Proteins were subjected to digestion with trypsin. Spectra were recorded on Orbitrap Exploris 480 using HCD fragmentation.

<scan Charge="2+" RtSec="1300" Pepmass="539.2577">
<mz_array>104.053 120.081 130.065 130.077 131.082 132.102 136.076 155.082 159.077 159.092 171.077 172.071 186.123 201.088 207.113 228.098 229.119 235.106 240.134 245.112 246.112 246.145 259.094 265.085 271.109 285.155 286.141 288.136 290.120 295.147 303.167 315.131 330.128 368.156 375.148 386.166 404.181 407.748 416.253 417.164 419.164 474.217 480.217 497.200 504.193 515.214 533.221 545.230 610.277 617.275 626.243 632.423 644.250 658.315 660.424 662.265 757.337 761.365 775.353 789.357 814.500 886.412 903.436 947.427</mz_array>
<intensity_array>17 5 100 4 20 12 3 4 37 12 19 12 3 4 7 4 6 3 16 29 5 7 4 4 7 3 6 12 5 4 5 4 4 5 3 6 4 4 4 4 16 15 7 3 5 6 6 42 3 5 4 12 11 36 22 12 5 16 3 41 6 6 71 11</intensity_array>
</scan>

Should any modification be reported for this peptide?
No modifications to list.

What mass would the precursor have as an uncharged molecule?
A neutral mass of 1076.501 Da follows from (m/z − 1.00728) × 2.

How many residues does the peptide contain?
Residue count: 11.

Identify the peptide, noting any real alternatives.
SASSAEEIGNL 0.99

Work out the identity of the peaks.
131.082: a2
132.102: y1
159.077: b2
228.098: b3-H2O
229.119: y2-NH3
246.112: b3
246.145: y2
285.155: y3-H2O
286.141: y3-NH3
303.167: y3
315.131: b4-H2O
330.128: int(AEE)
386.166: b5-H2O
404.181: b5
416.253: y4
417.164: int(SAEE)
515.214: b6-H2O
533.221: b6
644.250: b7-H2O
662.265: b7
757.337: b8-H2O
775.353: b8

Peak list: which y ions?
y1, y2, y3 and y4.